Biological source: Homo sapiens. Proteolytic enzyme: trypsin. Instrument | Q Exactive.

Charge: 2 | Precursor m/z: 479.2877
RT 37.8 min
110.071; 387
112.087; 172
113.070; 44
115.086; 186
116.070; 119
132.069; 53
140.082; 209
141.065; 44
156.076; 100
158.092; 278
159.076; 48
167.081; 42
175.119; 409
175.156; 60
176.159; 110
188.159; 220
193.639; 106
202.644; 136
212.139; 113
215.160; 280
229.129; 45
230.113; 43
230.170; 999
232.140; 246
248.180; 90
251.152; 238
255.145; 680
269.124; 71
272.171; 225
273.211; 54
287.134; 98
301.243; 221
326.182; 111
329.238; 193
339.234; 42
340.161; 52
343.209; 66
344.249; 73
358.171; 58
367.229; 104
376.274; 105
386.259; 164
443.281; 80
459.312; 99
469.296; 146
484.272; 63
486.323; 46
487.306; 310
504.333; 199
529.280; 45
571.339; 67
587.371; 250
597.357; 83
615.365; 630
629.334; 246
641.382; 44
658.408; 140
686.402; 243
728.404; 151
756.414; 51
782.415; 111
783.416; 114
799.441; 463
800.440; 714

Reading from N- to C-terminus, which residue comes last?
R (arginine).

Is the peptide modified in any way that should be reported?
Yes, list a TMT 6/10/11-plex tag on the N-terminus.

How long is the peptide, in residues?
Length: 7 residues.

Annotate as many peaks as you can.
- y1, 175.119
- y2, 272.171
- y3, 343.209
- y6, 629.334
- b1, 329.238
- b2, 386.259
- b3, 487.306
- b4, 615.365
- b5, 686.402
- y1-NH3, 158.092
- y2-NH3, 255.145
- y3-NH3, 326.182
- b3-H2O, 469.296
- b4-H2O, 597.357
- a1, 301.243
- a3, 459.312
- a4, 587.371
- a5, 658.408
- internal-GTQ-H2O, 269.124
- internal-GTQ, 287.134
- internal-GTQA, 358.171
- Imm-R-NH3, 112.087
- tag ion, 230.170

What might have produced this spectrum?
- (+229.16)-VGTQAPR: 0.99

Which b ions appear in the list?
b1, b2, b3, b4 and b5.